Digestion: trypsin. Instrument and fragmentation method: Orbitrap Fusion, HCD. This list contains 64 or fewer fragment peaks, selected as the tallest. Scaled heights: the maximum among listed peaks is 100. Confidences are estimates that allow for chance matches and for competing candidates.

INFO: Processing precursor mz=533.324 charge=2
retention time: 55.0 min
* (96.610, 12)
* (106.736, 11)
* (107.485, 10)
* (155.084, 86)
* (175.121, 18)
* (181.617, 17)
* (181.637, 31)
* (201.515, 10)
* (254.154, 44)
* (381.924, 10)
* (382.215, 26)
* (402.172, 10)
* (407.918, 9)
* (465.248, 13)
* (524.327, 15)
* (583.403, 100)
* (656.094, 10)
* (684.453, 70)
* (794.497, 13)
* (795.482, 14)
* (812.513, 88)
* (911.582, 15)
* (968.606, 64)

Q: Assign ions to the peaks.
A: 175.12 = y1; 583.40 = y5; 684.45 = y6; 812.51 = y7; 911.58 = y8; 968.61 = y9; 155.08 = b2; 254.15 = b3; 382.22 = b4; 794.50 = y7-H2O; 795.48 = y7-NH3; 465.25 = b5-H2O; 524.33 = precursor-H2O 2+

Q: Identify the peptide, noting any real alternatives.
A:
1. PGVQTPVIVR (confident, 99%)

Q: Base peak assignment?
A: m/z 583.403: y5, the last 5 residues (PVIVR), charge 1+.

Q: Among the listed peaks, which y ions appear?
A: y1, y5, y6, y7, y8 and y9.

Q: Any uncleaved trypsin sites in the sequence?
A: No missed cleavages.

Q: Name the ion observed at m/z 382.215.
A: The ion observed at m/z 382.215 is b4. It represents the first 4 residues (PGVQ), charge 1+.